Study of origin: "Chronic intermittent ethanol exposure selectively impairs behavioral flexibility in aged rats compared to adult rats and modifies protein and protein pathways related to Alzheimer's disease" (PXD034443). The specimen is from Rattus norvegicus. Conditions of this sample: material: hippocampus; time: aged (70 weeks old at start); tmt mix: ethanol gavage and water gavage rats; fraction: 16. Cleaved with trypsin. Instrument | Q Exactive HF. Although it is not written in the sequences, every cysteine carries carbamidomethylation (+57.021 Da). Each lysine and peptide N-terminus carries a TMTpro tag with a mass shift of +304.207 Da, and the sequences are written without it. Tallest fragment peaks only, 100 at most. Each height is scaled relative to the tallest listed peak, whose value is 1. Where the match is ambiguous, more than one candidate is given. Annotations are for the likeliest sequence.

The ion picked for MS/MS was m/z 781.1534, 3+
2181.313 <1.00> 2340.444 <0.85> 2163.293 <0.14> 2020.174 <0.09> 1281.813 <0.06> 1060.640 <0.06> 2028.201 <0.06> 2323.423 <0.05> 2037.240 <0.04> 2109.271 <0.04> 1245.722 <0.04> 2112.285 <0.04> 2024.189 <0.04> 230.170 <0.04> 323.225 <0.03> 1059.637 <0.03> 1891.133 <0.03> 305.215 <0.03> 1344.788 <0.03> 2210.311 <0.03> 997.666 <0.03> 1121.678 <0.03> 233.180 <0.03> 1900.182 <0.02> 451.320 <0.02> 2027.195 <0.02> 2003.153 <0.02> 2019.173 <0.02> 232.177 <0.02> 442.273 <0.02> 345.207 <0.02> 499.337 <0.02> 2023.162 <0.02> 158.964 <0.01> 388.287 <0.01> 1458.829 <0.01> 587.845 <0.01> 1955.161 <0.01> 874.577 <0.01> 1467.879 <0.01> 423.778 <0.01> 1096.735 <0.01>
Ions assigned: y1 at 451.320, y3 at 997.666, y3^2 at 499.337, y4 at 1096.735, y6 at 1281.813, y8 at 1467.879, y9 at 1900.182, b1 at 442.273, b2 at 874.577, b4 at 1060.640, b5^2 at 587.845, b6 at 1245.722, b7 at 1344.788, b8 at 1458.829, b9 at 1891.133, cleaved tag at 305.215
Potential peptides:
#1 HKADNAVNKK - probable, 90%
Modifications: only the fixed ones | Formula: C79[13C]28H181N21[15N]8O27 | Theoretical neutral mass: 2340.4384 Da | Explained intensity: 13% | Residues whose order the peaks leave open: A3-D4